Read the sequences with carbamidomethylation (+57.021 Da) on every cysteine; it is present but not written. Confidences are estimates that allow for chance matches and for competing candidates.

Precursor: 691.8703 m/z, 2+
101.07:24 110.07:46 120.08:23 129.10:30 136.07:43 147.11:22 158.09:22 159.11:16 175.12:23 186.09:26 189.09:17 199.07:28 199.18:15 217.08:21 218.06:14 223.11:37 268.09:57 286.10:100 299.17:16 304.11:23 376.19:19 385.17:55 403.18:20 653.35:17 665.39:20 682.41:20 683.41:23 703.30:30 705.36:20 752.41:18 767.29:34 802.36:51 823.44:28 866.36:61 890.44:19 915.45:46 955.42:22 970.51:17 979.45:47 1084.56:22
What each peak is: immonium H 110.07; y7 823.44; b2 186.09; immonium Q 101.07; y1 175.12; immonium F 120.08; y9 1084.56; a2 158.09; y6 752.41; y5 653.35; y8 970.51; b3 299.17
Rank 1: NALNFAVVQHNR (prob. 99%)
Monoisotopic mass: 1381.7215 Da
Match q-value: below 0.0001
Source protein: Cystatin-C-like (LOC115596309, A0A671YRD3)
Location: 36-47
Organism: Sparus aurata
Measured neutral mass: 1381.726 Da
Order not shown by the fragments: N1-A2, V8-N11
Likely also present: DTSVIVEM[+15.9949]DNSR [z=2] - b2 217.08; b3 304.11; y3 376.19; b4 403.18; y6 767.29; y7 866.36; y8 979.45

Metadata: The material is from Sparus aurata. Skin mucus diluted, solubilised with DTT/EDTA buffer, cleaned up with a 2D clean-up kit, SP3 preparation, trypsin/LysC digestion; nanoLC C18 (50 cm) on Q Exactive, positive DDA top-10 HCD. Sample details: material: skin mucus; treatment: hypoxia. Protease: trypsin. Run on Q Exactive.